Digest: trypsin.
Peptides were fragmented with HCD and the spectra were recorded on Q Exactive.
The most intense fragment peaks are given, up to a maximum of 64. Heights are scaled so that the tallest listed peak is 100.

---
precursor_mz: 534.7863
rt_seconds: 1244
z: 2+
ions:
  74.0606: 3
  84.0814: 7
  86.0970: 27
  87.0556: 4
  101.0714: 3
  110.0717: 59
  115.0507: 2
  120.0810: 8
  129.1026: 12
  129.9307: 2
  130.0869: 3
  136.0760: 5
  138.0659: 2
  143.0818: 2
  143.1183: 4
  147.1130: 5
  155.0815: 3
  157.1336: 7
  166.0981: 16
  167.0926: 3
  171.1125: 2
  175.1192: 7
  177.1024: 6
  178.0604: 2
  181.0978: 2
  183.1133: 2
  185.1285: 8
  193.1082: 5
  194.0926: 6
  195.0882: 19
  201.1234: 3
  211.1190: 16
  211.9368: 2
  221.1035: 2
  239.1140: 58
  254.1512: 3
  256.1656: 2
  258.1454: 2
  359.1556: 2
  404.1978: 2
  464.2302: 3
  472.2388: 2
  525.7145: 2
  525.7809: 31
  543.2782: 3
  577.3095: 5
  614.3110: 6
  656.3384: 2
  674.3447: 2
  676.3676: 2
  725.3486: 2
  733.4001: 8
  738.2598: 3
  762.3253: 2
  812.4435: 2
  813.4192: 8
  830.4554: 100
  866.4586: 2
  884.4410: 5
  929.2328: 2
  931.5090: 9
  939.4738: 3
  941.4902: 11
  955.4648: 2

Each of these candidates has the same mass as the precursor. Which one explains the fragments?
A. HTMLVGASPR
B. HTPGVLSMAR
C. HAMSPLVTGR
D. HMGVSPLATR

Option B. Matched fragment ions of the b and y series: 4 for A, 8 for B, 2 for C and 2 for D.

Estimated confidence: 99%
Fragment annotation: 175.1192 is y1 | 464.2302 is y4 | 577.3095 is y5 | 676.3676 is y6 | 733.4001 is y7 | 830.4554 is y8 | 931.5090 is y9 | 239.1140 is b2 | 812.4435 is y8-H2O | 813.4192 is y8-NH3 | 221.1035 is b2-H2O | 211.1190 is a2 | 525.7809 is precursor-H2O 2+ | 155.0815 is int PG | 183.1133 is int LS-H2O | 201.1234 is int LS | 254.1512 is int PGV | 74.0606 is imm(T) | 86.0970 is imm(L/I) | 110.0717 is imm(H)